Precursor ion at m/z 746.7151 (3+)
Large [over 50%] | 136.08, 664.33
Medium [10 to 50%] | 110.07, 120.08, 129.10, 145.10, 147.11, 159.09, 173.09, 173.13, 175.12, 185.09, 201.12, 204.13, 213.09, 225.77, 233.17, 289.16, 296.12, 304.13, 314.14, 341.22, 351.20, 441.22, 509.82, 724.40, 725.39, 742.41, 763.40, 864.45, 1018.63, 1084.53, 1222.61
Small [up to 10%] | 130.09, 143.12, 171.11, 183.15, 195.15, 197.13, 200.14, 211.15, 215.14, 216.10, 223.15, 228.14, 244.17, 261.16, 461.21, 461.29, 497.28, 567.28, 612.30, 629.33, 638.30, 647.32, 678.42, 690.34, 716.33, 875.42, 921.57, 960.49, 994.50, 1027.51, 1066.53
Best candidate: AGATTLNIPDTVGYTVPSEFGK [0.99]
Elemental formula: C100H156N24O34
Monoisotopic mass: 2237.1216 Da
Explained intensity: 69%
Bonds covered: 11 of 21
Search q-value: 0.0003
Observed mass: 2237.123 Da
Peak identities: 664.33 [y_6] | 136.08 [immonium Y] | 129.10 [y_1-H2O] | 120.08 [immonium F] | 314.14 [int(PDT)] | 1084.53 [y_10] | 864.45 [y_8] | 742.41 [b_8] | 763.40 [y_7] | 147.11 [y_1] | 351.20 [y_3] | 145.10 [int(AT-CO)] | 341.22 [int(LNI)] | 296.12 [int(PDT-H2O)] | 173.13 [int(TV-CO)] | 185.09 [int(PS)] | 213.09 [int(PD)] | 201.12 [int(TV)] | 173.09 [int(AT)] | 204.13 [y_2] | 724.40 [b_8-H2O] | 130.09 [y_1-NH3] | 183.15 [int(IP-CO)] | 567.28 [y_5] | 612.30 [b_7-NH3] | 461.21 [int(PSEF)] | 200.14 [int(LN-CO)] | 197.13 [int(VP)] | 629.33 [b_7] | 211.15 [int(IP)] | 228.14 [int(LN)] | 1027.51 [y_9] | 960.49 [y_18-H2O++] | 215.14 [int(TL)] | 497.28 [b_6-H2O] | 1066.53 [y_10-H2O]

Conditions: The peptides come from proteins digested with trypsin. Dissociation method: HCD.